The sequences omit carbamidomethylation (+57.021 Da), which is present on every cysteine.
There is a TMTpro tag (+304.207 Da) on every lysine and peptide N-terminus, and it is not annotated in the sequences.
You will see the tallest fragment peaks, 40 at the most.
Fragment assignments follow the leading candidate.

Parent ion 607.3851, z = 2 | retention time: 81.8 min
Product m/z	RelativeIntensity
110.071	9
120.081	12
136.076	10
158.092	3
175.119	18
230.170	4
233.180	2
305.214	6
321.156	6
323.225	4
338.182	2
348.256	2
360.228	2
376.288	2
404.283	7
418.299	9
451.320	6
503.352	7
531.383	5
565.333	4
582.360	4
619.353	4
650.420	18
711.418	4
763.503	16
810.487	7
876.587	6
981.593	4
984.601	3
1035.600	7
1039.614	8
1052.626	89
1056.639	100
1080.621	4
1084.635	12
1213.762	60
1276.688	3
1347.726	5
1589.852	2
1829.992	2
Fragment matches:
mz,ion
175.119,y1 +R
338.182,y2 +Y
711.418,y5 +FII
810.487,y6 +V
404.283,b1 +V
503.352,b2 +V
650.420,b3 +F
763.503,b4 +I
876.587,b5 +I
158.092,y1-17
321.156,y2-17
376.288,a1
1213.762,precursor
360.228,internal VFI
120.081,imm(F)
136.076,imm(Y)
305.214,tag ion
Proposed peptide: VVFIIYR
Conf.: 0.99
Lower-ranked matches: none
Modifications: only the fixed ones; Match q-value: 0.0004; Stretches of unproven order: none

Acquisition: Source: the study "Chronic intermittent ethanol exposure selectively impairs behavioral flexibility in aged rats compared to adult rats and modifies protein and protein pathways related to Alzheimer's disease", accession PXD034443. The sample was prepared from Rattus norvegicus. Sample details: material: hippocampus; time: aged (70 weeks old at start); tmt mix: ethanol gavage and water gavage rats; fraction: 2. Proteolysis was carried out with trypsin. Instrument for these spectra: Q Exactive HF.